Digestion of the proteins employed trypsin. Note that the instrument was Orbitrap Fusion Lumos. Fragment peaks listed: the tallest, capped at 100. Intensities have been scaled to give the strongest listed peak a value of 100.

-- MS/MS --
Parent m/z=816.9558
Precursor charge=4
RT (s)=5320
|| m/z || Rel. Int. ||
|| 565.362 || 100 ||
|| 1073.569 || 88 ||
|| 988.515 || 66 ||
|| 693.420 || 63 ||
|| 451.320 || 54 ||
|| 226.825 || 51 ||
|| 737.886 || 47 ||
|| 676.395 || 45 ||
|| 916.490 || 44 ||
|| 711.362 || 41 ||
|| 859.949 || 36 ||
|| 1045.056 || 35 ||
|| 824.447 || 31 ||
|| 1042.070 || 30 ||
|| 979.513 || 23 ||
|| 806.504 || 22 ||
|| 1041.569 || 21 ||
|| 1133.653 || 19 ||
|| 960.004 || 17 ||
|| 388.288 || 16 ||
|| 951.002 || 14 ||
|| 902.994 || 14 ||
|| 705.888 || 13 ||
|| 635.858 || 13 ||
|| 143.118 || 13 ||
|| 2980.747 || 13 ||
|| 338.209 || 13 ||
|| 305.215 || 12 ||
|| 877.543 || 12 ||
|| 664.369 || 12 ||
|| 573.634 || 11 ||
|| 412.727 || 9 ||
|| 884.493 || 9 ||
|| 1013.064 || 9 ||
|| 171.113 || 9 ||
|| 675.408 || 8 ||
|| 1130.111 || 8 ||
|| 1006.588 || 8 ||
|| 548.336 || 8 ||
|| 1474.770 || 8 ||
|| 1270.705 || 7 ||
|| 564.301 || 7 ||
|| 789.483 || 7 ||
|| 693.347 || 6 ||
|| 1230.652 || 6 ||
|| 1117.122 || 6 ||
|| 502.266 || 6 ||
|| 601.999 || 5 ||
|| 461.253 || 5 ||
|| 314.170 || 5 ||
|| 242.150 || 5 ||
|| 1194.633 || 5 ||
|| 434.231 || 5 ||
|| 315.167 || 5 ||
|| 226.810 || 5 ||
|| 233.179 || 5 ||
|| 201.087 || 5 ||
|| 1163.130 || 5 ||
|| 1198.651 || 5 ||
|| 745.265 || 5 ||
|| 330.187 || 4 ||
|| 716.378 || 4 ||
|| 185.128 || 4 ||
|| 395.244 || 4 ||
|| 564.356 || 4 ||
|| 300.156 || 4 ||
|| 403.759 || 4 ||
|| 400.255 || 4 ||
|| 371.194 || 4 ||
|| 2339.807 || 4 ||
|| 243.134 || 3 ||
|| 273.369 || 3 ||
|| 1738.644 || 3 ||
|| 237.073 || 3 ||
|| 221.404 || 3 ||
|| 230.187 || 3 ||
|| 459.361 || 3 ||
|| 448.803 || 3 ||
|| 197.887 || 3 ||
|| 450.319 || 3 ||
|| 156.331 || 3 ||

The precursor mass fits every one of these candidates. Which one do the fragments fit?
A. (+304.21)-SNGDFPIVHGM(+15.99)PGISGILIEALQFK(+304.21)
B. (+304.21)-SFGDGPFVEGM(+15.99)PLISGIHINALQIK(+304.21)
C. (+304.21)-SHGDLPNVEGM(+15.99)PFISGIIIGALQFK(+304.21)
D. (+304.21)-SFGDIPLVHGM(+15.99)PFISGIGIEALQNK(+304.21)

D, i.e. (+304.21)-SFGDIPLVHGM(+15.99)PFISGIGIEALQNK(+304.21). Looking at matched b and y ions, we get 1 for A, 3 for B, 2 for C and 23 for D.

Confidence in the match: 99%
What each peak is:
ion	m/z
y1	451.320
y2	565.362
y3	693.420
y4	806.504
y4²⁺	403.759
y5	877.543
y6	1006.588
b4	711.362
b5	824.447
b8	1133.653
b9	1270.705
b9²⁺	635.858
b10²⁺	664.369
b11	1474.770
b11²⁺	737.886
b13²⁺	859.949
b14²⁺	916.490
b15²⁺	960.004
b16²⁺	988.515
b17²⁺	1045.056
b18²⁺	1073.569
b19²⁺	1130.111
b20²⁺	1194.633
y2-NH3	548.336
y3-H2O	675.408
y3-NH3	676.395
y4-NH3	789.483
y4-NH3²⁺	395.244
b4-H2O	693.347
b15-H2O²⁺	951.002
b16-H2O²⁺	979.513
int(GI-CO)	143.118
int(GI)	171.113
int(AL)	185.128
int(EA)	201.087
int(LQ)	242.150
int(IE)	243.134
int(GIE)	300.156
int(IEA)	314.170
int(SGIG)	315.167
int(GIEA)	371.194
int(PFISG)	502.266
whole tag	305.215